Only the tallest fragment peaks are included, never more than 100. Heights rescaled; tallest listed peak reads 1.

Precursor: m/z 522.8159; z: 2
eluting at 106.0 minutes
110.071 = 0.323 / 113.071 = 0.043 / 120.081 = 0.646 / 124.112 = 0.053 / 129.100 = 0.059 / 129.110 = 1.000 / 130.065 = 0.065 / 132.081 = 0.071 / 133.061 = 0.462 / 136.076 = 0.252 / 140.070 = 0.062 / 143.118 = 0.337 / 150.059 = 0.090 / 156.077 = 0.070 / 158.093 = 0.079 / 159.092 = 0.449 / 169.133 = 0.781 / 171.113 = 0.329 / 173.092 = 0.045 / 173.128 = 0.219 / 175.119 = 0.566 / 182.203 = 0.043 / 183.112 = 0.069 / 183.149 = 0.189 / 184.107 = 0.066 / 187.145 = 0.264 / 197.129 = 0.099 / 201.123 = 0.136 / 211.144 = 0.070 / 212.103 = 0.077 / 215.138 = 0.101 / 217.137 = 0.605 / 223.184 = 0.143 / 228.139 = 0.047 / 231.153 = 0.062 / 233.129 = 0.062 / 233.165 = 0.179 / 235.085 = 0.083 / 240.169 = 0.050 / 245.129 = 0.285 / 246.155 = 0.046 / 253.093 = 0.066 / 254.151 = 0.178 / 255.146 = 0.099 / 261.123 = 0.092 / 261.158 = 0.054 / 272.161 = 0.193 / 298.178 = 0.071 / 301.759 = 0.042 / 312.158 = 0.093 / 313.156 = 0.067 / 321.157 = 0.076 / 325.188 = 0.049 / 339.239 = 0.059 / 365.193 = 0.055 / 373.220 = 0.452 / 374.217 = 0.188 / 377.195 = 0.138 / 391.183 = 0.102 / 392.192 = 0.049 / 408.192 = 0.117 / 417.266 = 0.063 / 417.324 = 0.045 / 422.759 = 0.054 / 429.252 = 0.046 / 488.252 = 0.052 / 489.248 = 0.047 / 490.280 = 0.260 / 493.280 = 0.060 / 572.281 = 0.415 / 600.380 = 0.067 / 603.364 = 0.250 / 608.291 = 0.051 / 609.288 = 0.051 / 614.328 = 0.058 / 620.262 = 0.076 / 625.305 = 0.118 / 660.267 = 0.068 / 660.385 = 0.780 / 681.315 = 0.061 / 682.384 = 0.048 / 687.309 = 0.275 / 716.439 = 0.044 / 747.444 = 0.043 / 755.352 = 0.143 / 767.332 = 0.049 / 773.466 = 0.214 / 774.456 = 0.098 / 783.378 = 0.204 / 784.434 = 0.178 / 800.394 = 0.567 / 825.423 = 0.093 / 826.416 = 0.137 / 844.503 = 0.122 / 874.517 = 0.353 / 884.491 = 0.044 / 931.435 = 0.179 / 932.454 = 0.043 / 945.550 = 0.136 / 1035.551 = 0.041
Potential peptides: {"VATLGLLMAR": 0.99}
Chemical formula: C46H85N13O12S | Monoisotopic mass: 1043.6161 Da | Precursor mass error: +1.1 ppm | Explained intensity: 24% | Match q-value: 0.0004 | From protein: Neurochondrin (NCDN, Q9UBB6) | Species: Homo sapiens
Matched peaks:
175.119 y1
246.155 y2
377.195 y3
490.280 y4
603.364 y5
660.385 y6
773.466 y7
874.517 y8
945.550 y9
171.113 b2
272.161 b3
158.093 y1-17
429.252 y8-17^2
254.151 b3-18
143.118 a2

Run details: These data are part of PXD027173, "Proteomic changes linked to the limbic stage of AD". In terms of species, the sample is from Homo sapiens. Sample details: material: brain tissue, entorhinal cortex; clinical group: Alzheimer's disease (Braak stage III-IV); extract: NAS-d3 chemical acetylation, unenriched peptides (global proteome and acetylome). enzyme=trypsin. Fragmentation was carried out by HCD, with Q Exactive HF as the instrument.